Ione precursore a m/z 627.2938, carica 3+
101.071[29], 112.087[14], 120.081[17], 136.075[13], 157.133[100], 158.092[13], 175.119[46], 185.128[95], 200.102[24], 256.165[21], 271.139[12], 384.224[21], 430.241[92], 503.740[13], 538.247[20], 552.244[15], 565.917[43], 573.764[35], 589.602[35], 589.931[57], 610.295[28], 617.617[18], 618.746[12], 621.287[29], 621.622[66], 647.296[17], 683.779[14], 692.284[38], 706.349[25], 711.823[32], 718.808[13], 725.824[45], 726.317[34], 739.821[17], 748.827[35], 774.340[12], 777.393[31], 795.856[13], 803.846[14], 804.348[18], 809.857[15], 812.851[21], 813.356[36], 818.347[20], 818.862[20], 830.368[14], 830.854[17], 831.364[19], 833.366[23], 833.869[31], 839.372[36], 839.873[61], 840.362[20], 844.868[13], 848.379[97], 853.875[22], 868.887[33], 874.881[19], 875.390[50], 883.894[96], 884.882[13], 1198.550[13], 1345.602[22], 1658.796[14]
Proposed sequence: no peptide assigned

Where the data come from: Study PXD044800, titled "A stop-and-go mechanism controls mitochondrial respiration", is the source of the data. The sample was sourced from Saccharomyces cerevisiae. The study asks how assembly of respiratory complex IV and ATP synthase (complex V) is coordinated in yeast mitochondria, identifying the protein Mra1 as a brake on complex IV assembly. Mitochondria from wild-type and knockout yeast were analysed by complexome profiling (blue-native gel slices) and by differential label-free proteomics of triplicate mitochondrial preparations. Sample details: material: mitochondria. The protease here was trypsin. The instrument used was Orbitrap Exploris 480.